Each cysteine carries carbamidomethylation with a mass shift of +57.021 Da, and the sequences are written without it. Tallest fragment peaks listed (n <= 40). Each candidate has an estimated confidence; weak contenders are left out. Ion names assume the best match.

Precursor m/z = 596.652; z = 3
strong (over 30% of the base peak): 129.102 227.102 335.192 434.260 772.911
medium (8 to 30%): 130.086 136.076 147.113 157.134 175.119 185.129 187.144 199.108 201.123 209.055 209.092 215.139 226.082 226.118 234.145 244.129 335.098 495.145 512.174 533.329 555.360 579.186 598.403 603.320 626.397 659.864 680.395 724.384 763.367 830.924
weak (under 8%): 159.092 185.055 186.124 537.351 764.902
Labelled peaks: 175.12 y1 | 226.12 b2-H2O | 227.10 b2-NH3 | 244.13 b2 | 603.32 y10²⁺ | 659.86 y11²⁺ | 724.38 y12²⁺ | 772.91 y13²⁺
First choice: KDPELFQNVSEGLRR (90%)
Molecular formula: C77H126N24O25; Explained intensity: 29%; Backbone bonds with an ion: 5 of 14; Protein's organism: Dicentrarchus labrax; Residues whose order the peaks leave open: K1-D2, F6-R14

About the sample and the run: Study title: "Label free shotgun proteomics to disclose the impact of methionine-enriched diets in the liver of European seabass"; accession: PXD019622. Organism(s): Dicentrarchus labrax. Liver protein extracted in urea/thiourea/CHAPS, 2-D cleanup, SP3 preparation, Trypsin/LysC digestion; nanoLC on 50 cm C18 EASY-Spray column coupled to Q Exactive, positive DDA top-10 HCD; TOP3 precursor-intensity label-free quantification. Recorded for this sample: material: liver; time: 85 days of feeding. Digested with trypsin. These spectra were measured on Q Exactive.